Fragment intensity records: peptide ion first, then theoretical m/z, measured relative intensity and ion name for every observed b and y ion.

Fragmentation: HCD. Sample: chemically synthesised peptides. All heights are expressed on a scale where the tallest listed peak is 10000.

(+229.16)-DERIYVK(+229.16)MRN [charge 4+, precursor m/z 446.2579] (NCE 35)
133.0608 / 300 (y1) | 315.6741 / 1100 (b3 2+) | 345.1971 / 10000 (b1) | 372.2161 / 200 (b4 2+) | 389.2338 / 400 (y4 2+) | 420.2024 / 100 (y3) |
436.9306 / 1000 (y8 3+) | 438.7680 / 800 (y5 2+) | 453.7478 / 400 (b5 2+) | 454.9430 / 1300 (b7 3+) | 479.9448 / 8101 (y9 3+) | 498.6232 / 800 (b8 3+) |
503.2820 / 100 (b6 2+) | 520.2996 / 1801 (y6 2+) | 576.8417 / 1200 (y7 2+)

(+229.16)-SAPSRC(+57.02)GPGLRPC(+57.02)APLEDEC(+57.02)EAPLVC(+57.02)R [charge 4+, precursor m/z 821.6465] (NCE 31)
175.1190 / 1111 (y1) | 317.2022 / 159 (b1) | 322.6811 / 1428 (y5 2+) | 335.1496 / 793 (y2) | 358.1996 / 317 (y6 2+) | 364.7163 / 1270 (b5 2+) |
388.2393 / 317 (b2) | 434.2180 / 793 (y3) | 444.7316 / 476 (b6 2+) | 456.9171 / 635 (b11 3+) | 473.2423 / 317 (b7 2+) | 502.7362 / 476 (y8 2+) |
542.6116 / 159 (b13 3+) | 547.3021 / 476 (y4) | 566.2906 / 952 (b14 3+) | 598.6415 / 159 (b15 3+) | 606.8215 / 159 (b10 2+) | 636.3362 / 635 (b16 3+) |
644.3549 / 6826 (y5) | 679.3504 / 3015 (b17 3+) | 684.8720 / 476 (b11 2+) | 715.3920 / 3650 (y6) | 717.6927 / 10000 (b18 3+) | 760.7069 / 3015 (b19 3+) |
814.0505 / 1587 (b20 3+) | 844.4346 / 2380 (y7) | 857.0647 / 6030 (b21 3+) | 880.7437 / 6191 (b22 3+) | 945.4774 / 1111 (b7) | 950.7893 / 1587 (b24 3+) |
954.0007 / 317 (b16 2+) | 966.1155 / 317 (y25 3+) | 983.8121 / 635 (b25 3+) | 989.7946 / 317 (y26 3+) | 1004.4652 / 2222 (y8) | 1018.5220 / 476 (b17 2+) |
1037.1556 / 635 (b26 3+) | 1076.0355 / 476 (b18 2+) | 1133.5078 / 3333 (y9) | 1140.5568 / 635 (b19 2+) | 1170.0507 / 317 (y20 2+) | 1198.5614 / 635 (y21 2+) |
1248.5348 / 1270 (y10) | 1278.5768 / 793 (y22 2+) | 1285.0934 / 793 (b21 2+) | 1320.6119 / 952 (b22 2+) | 1377.5773 / 317 (y11) | 1587.7141 / 476 (y13)

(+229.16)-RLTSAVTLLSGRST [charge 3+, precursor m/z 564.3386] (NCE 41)
120.0655 / 800 (y1) | 193.6393 / 1000 (b1 2+) | 207.0975 / 800 (y2) | 300.7052 / 500 (b3 2+) | 344.2212 / 2300 (b4 2+) | 379.7397 / 6401 (b5 2+) |
386.2713 / 800 (b1) | 420.2201 / 1700 (y4) | 429.2740 / 5098 (b6 2+) | 479.7978 / 8198 (b7 2+) | 499.3554 / 300 (b2) | 507.2521 / 9302 (y5) |
536.3398 / 3601 (b8 2+) | 546.3064 / 1200 (y11 2+) | 592.8818 / 1400 (b9 2+) | 620.3362 / 10000 (y6) | 636.3979 / 500 (b10 2+) | 687.4351 / 1300 (b4) |
733.4203 / 5898 (y7) | 758.4722 / 4600 (b5) | 834.4680 / 5098 (y8) | 857.5406 / 1700 (b6) | 933.5364 / 800 (y9) | 958.5883 / 1700 (b7) |
1004.5735 / 500 (y10) | 1071.6724 / 900 (b8) | 1091.6055 / 400 (y11) | 1192.6532 / 300 (y12)

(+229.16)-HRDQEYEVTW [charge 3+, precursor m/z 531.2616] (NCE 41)
205.0972 / 5601 (y1) | 306.1448 / 2000 (y2) | 319.6822 / 3401 (b3 2+) | 367.2291 / 800 (b1) | 383.7115 / 600 (b4 2+) | 448.2328 / 7500 (b5 2+) |
529.7645 / 4600 (b6 2+) | 594.2858 / 10000 (b7 2+) | 638.3572 / 1000 (b3) | 643.8200 / 900 (b8 2+) | 766.4158 / 500 (b4) | 895.4584 / 1500 (b5) |
1058.5217 / 800 (b6) | 1187.5642 / 2800 (b7)

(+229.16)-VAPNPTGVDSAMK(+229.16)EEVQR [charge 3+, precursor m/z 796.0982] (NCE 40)
175.1190 / 7202 (y1) | 303.1775 / 900 (y2) | 329.2386 / 10000 (b1) | 400.2757 / 9102 (b2) | 402.2459 / 2000 (y3) | 497.3285 / 400 (b3) |
531.2885 / 1500 (y4) | 574.8184 / 400 (y7 2+) | 610.3370 / 700 (y8 2+) | 611.3714 / 6602 (b4) | 653.8530 / 4099 (y9 2+) | 660.3311 / 800 (y5) |
711.3665 / 500 (y10 2+) | 760.9006 / 500 (y11 2+) | 789.4114 / 1300 (y12 2+) | 809.4719 / 500 (b6) | 839.9352 / 400 (y13 2+) | 866.4933 / 900 (b7) |
888.4616 / 2800 (y14 2+) | 945.4830 / 600 (y15 2+) | 993.0244 / 500 (b15 2+) | 994.0095 / 800 (y16 2+) | 1017.5891 / 500 (y6) | 1029.5280 / 600 (y17 2+) |
1080.5887 / 500 (b9) | 1219.6666 / 400 (y8) | 1306.6986 / 1700 (y9) | 1369.6984 / 400 (b12) | 1421.7256 / 1300 (y10) | 1775.9159 / 500 (y14)

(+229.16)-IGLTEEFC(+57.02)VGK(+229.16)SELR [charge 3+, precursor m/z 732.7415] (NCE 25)
175.1190 / 2700 (y1) | 288.2030 / 10000 (y2) | 343.2543 / 3101 (b1) | 400.2757 / 400 (b2) | 459.7821 / 800 (y6 2+) | 509.3163 / 600 (y7 2+) |
513.3598 / 900 (b3) | 589.3317 / 700 (y8 2+) | 662.8658 / 5601 (y9 2+) | 727.3871 / 7598 (y10 2+) | 743.4501 / 1899 (b5) | 791.9084 / 500 (y11 2+) |
842.4323 / 1100 (y12 2+) | 846.9734 / 700 (b11 2+) | 872.4927 / 2700 (b6) | 890.4894 / 600 (b12 2+) | 898.9744 / 500 (y13 2+) | 918.5570 / 800 (y6) |
927.4850 / 4800 (y14 2+) | 955.0107 / 9302 (b13 2+) | 1011.5527 / 2300 (b14 2+) | 1019.5611 / 2700 (b7) | 1179.5917 / 500 (b8)

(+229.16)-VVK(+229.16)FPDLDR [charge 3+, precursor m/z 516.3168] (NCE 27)
175.1190 / 4099 (y1) | 329.2386 / 300 (b1) | 393.2861 / 400 (b3 2+) | 403.2299 / 4399 (y3) | 428.3070 / 100 (b2) | 466.8203 / 1200 (b4 2+) |
560.3217 / 200 (y7 2+) | 572.8602 / 10000 (b6 2+) | 609.8558 / 800 (y8 2+) | 615.3097 / 300 (y5) | 629.4022 / 700 (b7 2+) | 686.9156 / 8799 (b8 2+) |
762.3781 / 200 (y6)

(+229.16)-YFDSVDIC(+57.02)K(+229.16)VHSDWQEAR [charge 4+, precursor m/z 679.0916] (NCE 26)
246.1561 / 5000 (y2) | 586.6367 / 10000 (y12 3+) | 608.3236 / 5000 (b11 3+) | 823.4034 / 10000 (b16 3+)

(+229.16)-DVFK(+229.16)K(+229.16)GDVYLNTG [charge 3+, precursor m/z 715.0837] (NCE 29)
177.0870 / 3125 (y2) | 291.1299 / 1875 (y3) | 345.1971 / 2187 (b1) | 444.2656 / 312 (b2) | 474.7996 / 625 (b4 2+) | 591.3340 / 312 (b3) |
653.4285 / 938 (b5 2+) | 666.3457 / 625 (y6) | 739.4527 / 10000 (b7 2+) | 788.9869 / 3750 (b8 2+) | 850.4928 / 938 (y11 2+) | 870.5186 / 5935 (b9 2+) |
900.0270 / 1562 (y12 2+) | 927.0606 / 6250 (b10 2+) | 984.0821 / 4373 (b11 2+)

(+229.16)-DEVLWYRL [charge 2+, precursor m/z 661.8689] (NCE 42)
132.1019 / 300 (y1) | 288.2030 / 1200 (y2) | 345.1971 / 4500 (b1) | 451.2664 / 900 (y3) | 474.2397 / 7798 (b2) | 573.3082 / 9399 (b3) |
596.3217 / 700 (b7 2+) | 637.3456 / 1400 (y4) | 686.3922 / 10000 (b4) | 750.4297 / 600 (y5) | 849.4981 / 900 (y6) | 872.4716 / 1801 (b5) |
978.5407 / 1700 (y7) | 1035.5349 / 500 (b6)

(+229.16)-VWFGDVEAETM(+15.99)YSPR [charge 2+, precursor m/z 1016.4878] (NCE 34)
175.1190 / 741 (y1) | 272.1717 / 1482 (y2) | 329.2386 / 10000 (b1) | 359.2037 / 741 (y3) | 515.3179 / 4443 (b2) | 522.2671 / 741 (y4) |
662.3864 / 2222 (b3) | 719.4078 / 370 (b4) | 770.3502 / 370 (y6) | 834.4348 / 4075 (b5) | 933.5032 / 1111 (b6) | 970.4299 / 370 (y8) |
1062.5458 / 1482 (b7) | 1133.5829 / 1111 (b8) | 1198.5409 / 370 (y10) | 1262.6255 / 741 (b9)

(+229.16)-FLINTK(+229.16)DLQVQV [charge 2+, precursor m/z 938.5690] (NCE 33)
246.1448 / 500 (y2) | 345.2133 / 200 (y3) | 377.2386 / 2600 (b1) | 473.2718 / 200 (y4) | 490.3227 / 2900 (b2) | 588.3813 / 700 (b6 2+) |
603.4067 / 1600 (b3) | 645.8947 / 6201 (b7 2+) | 702.4368 / 2300 (b8 2+) | 717.4497 / 700 (b4) | 766.4661 / 10000 (b9 2+) | 816.0002 / 7998 (b10 2+) |
818.4974 / 400 (b5) | 880.0295 / 6499 (b11 2+) | 1058.6407 / 400 (y7) | 1159.6884 / 600 (y8) | 1175.7552 / 200 (b6) | 1273.7313 / 800 (y9) |
1290.7822 / 400 (b7) | 1386.8154 / 500 (y10) | 1403.8662 / 400 (b8) | 1499.8994 / 300 (y11) | 1531.9248 / 200 (b9) | 1630.9933 / 300 (b10)